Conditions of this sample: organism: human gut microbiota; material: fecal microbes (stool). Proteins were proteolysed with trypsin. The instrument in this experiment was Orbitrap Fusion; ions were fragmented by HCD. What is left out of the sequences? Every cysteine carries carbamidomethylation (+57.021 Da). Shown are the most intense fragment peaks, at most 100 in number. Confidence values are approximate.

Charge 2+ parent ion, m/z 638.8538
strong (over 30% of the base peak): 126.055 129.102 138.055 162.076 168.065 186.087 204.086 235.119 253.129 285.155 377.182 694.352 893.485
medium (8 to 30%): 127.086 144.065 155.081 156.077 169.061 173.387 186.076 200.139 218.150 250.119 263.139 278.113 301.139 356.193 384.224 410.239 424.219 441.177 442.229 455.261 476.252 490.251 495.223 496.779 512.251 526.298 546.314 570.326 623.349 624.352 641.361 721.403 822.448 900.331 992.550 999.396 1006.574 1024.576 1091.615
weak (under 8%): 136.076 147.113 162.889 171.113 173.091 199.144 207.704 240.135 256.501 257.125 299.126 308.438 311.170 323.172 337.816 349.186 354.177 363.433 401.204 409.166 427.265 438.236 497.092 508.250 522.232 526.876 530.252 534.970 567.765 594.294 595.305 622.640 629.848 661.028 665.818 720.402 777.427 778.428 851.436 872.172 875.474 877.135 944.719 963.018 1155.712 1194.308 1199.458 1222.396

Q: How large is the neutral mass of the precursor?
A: Multiplying (m/z − 1.00728) by 2 gives a neutral mass of 1275.693 Da.

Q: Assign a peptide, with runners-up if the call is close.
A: GQVVAKPGSVTPH
Match probability: 99%
Other contenders: none close

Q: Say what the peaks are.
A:
156.077	y1
253.129	y2
354.177	y3
694.352	y7
822.448	y8
893.485	y9
992.550	y10
496.779	y10++
1091.615	y11
546.314	y11++
186.087	b2
285.155	b3
384.224	b4
455.261	b5
1024.576	b11
235.119	y2-H2O
875.474	y9-H2O
169.061	b2-NH3
438.236	b5-NH3
720.402	b8-NH3
1006.574	b11-H2O
427.265	a5
629.848	parent-H2O++
442.229	int(PGSVT)

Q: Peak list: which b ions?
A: b2, b3, b4, b5 and b11.

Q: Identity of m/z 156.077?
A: m/z 156.077 is assigned as y1, that is, the last residue (H), charge 1+.